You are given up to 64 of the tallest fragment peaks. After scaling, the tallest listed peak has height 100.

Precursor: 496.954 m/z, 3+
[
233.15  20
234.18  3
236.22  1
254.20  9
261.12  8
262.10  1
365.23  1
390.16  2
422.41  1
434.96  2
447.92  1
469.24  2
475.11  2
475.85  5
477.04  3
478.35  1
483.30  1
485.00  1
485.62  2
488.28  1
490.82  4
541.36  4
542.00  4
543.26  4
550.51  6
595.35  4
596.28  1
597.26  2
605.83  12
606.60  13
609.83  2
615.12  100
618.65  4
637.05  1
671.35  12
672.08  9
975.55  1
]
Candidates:
#1 FLEQQNK(+6.02)VLETK(+6.02)	very strong, 99%
Modified residues: a heavy SILAC label on K7 and a heavy SILAC label on K12 | Calculated monoisotopic mass: 1487.8387 Da | Share of listed intensity explained: 71% | Backbone bonds with an ion: 5 of 11 | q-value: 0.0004 | Residues whose order the peaks leave open: Q4-K7, V8-E10, T11-K12
Assigned peaks:
254.20  y2
595.35  y5
550.51  y9++
615.12  y10++
671.35  y11++
261.12  b2
618.65  b10++
541.36  y9-H2O++
605.83  y10-H2O++
233.15  a2
596.28  y5 iso1

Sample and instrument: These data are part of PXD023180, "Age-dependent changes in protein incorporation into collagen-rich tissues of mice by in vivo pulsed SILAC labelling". Organism(s): Mus musculus. The sample: treatment: pulsed SILAC heavy lysine diet. Peptides were produced with trypsin as the protease. Which fragmentation method? CID. Fragments were measured at unit resolution, so match them within 0.5 m/z.